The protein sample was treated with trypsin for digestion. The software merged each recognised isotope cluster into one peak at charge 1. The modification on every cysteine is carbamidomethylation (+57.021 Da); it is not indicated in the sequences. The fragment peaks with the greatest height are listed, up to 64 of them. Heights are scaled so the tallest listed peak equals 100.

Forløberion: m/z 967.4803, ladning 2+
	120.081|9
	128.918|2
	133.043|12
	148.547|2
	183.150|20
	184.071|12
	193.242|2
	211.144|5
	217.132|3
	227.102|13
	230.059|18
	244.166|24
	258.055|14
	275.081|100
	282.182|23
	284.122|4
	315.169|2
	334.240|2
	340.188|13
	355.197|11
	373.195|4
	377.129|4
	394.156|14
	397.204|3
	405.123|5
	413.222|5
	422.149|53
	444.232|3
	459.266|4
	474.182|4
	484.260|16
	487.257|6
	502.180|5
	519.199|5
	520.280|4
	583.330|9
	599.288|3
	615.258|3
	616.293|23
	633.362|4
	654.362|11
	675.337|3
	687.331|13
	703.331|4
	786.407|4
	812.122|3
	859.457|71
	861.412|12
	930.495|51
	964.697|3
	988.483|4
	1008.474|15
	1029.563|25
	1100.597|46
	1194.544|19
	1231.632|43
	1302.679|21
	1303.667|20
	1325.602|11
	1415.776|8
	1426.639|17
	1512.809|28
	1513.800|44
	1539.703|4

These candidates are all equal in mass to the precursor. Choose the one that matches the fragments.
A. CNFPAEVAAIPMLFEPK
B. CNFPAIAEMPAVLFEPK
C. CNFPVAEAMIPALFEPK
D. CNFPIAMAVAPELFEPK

Answer: D

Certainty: 99%
Peak labels: 120.081 (immonium F); 133.043 (a(1)); 183.150 (PI-CO internal); 211.144 (PI internal); 227.102 (PE internal); 244.166 (y(2)); 258.055 (b(2)-NH3); 275.081 (b(2)); 282.182 (PIA internal); 340.188 (PEL internal); 355.197 (y(3)-H2O); 394.156 (a(3)); 405.123 (b(3)-NH3); 413.222 (PIAM internal); 422.149 (b(3)); 484.260 (PIAMA internal); 487.257 (PELF internal); 502.180 (b(4)-NH3); 519.199 (b(4)); 520.280 (y(4)); 583.330 (PIAMAV internal); 615.258 (b(5)-NH3); 633.362 (y(5)); 703.331 (b(6)); 859.457 (y(7)); 930.495 (y(8)); 1029.563 (y(9)); 1100.597 (y(10)); 1231.632 (y(11)); 1302.679 (y(12)); 1415.776 (y(13)); 1512.809 (y(14)); 1513.800 (y(14) 13C)